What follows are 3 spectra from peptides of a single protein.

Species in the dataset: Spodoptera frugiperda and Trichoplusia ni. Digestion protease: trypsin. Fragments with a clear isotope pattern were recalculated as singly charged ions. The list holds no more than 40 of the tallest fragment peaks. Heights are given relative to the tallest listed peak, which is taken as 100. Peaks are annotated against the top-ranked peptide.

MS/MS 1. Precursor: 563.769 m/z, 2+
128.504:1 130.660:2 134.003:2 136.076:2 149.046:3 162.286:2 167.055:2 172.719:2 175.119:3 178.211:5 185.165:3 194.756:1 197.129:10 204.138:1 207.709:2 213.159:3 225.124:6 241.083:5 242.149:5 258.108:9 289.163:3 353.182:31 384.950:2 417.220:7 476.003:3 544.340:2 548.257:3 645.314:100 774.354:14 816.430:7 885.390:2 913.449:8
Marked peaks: y1 at 175.119; a2 at 197.129; b2 at 225.124; LQ internal at 242.149; QE internal at 258.108; y2 at 289.163; b3 at 353.182; y3 at 417.220; y4 at 548.257; y5 at 645.314; y6 at 774.354; y7-NH3 at 885.390
Candidate: (-17.03)-QLQEPMQNR - very strong

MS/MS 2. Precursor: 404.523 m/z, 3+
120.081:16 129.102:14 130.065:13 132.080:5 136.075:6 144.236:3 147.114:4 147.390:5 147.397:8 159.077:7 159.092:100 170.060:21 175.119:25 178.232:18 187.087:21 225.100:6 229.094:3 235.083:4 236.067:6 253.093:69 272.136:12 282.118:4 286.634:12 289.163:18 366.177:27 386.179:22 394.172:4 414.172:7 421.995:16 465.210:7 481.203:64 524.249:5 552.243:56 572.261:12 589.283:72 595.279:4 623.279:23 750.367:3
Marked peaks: immonium W at 159.092; y1 at 175.119; a2 at 225.100; NN internal at 229.094; b2-H2O at 235.083; b2 at 253.093; y2-NH3 at 272.136; y4-NH3++ at 286.634; y2 at 289.163; b3 at 366.177; y3-NH3 at 386.179; b4 at 481.203; a5 at 524.249; b5 at 552.243; y4-NH3 at 572.261; y4 at 589.283; b6 at 623.279
Candidate: DHLDAAWNNR - very strong

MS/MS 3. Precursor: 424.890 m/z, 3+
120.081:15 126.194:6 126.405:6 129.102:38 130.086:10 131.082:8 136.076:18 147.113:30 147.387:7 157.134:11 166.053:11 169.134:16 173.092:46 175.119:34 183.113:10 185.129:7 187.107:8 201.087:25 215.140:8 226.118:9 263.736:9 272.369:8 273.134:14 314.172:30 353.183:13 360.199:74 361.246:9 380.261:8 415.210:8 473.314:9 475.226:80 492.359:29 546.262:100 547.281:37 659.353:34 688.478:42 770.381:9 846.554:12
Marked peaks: LA-CO internal at 157.134; a2 at 173.092; y1 at 175.119; LA internal at 185.129; b2 at 201.087; b3 at 314.172; y3 at 360.199; y4 at 475.226; y5 at 546.262; y6 at 659.353; y7-NH3 at 770.381
Candidate: AELATQLADNAR - very strong

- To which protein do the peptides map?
  Spectrin beta chain, non-erythrocytic 1 isoform X1 (LOC113507246, A0A7E5WZP3, Trichoplusia ni).